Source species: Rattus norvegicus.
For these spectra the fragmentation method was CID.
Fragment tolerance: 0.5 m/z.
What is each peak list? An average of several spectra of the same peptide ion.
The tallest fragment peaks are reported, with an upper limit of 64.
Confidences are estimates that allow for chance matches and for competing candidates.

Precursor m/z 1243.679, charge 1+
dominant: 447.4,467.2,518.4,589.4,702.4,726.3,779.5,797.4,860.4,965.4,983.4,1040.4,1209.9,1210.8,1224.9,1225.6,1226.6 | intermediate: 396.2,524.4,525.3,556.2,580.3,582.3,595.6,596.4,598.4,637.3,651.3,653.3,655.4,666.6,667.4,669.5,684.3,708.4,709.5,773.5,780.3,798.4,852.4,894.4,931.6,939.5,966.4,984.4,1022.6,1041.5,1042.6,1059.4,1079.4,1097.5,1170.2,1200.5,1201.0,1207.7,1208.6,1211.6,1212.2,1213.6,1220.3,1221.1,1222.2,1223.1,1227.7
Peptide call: ALQASALAAWGGK (very high)
Protein: Fructose-bisphosphate aldolase B (Aldob, P00884) | Organism: Rattus norvegicus | Order not fixed by the main ion series: A1-L2
Ions assigned: 1225.6 = precursor-H2O; 797.4 = b9; 983.4 = b10; 779.5 = b9-H2O; 589.4 = y6; 518.4 = y5; 965.4 = b10-H2O; 1040.4 = b11; 726.3 = b8; 860.4 = y9; 702.4 = y7; 447.4 = y4; 708.4 = b8-H2O; 931.6 = y10; 773.5 = y8; 1097.5 = b12; 1022.6 = b11-H2O; 984.4 = b10 13C; 966.4 = b10-H2O 13C; 798.4 = b9 13C; 637.3 = b7-H2O; 709.5 = b8-H2O 13C; 1059.4 = y11; 1079.4 = b12-H2O; 524.4 = b6-H2O; 655.4 = b7